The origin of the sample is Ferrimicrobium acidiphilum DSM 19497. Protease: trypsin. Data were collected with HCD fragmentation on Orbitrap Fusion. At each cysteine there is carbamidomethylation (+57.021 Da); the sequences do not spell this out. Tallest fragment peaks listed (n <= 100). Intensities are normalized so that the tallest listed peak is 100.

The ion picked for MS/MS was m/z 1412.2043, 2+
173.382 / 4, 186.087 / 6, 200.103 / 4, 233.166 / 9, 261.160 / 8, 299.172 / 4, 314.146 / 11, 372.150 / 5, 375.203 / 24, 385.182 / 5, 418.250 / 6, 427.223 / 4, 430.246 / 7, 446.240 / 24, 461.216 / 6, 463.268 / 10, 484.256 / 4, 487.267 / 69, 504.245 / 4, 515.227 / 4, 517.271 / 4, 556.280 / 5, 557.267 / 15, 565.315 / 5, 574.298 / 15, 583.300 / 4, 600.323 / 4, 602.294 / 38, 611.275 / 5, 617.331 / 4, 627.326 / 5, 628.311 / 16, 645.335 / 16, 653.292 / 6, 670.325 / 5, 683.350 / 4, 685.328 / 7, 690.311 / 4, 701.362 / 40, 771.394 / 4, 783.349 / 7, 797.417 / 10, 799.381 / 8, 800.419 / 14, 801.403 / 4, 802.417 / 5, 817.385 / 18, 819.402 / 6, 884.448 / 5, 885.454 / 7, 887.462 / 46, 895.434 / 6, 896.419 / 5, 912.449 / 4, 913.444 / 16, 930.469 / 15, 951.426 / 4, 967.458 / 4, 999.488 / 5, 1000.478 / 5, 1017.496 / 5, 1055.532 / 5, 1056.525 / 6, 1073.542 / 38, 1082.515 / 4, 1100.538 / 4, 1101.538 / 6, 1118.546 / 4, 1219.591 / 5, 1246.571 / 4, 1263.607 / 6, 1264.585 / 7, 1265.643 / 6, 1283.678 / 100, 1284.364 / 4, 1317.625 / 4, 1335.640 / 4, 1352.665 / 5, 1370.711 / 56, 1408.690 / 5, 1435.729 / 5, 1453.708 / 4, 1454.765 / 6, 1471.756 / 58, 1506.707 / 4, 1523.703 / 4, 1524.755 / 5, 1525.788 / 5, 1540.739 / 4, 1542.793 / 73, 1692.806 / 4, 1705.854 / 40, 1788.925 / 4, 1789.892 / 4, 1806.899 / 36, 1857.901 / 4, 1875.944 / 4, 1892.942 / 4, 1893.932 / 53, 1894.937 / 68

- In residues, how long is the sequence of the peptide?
  Its length is 26 residues.

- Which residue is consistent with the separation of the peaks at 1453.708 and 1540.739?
  Gap: 87.031 | Match: serine (S) | Residue mass: 87.032

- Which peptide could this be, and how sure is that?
  FLNAQAGDLSTYATSPIWSVVDGPWK
Confidence: very high

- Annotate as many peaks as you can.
  internal NA 186.087; internal AQ 200.103; a2 233.166; b2 261.160; internal LNA 299.172; internal NAQ 314.146; internal QAGD 372.150; b3 375.203; internal NAQA 385.182; y3 430.246; b4 446.240; internal SPIW 484.256; y4 487.267; b5-17 557.267; b5 574.298; y5 602.294; b6-18 627.326; b6-17 628.311; b6 645.335; y6-18 683.350; b7-17 685.328; y6 701.362; b8-18 799.381; b8 817.385; y8 887.462; b9-18 912.449; b9-17 913.444; b9 930.469; b10-18 999.488; b10-17 1000.478; b10 1017.496; y9-18 1055.532; y9-17 1056.525; y9 1073.542; b11-18 1100.538; b11 1118.546; b12-18 1263.607; b12-17 1264.585; y11 1283.678; y12 1370.711; b14 1453.708; y13 1471.756; b15-17 1523.703; b15 1540.739; y14 1542.793; y15 1705.854; y16-17 1789.892; y16 1806.899; y17-18 1875.944; y17 1893.932; y17 isotope 1894.937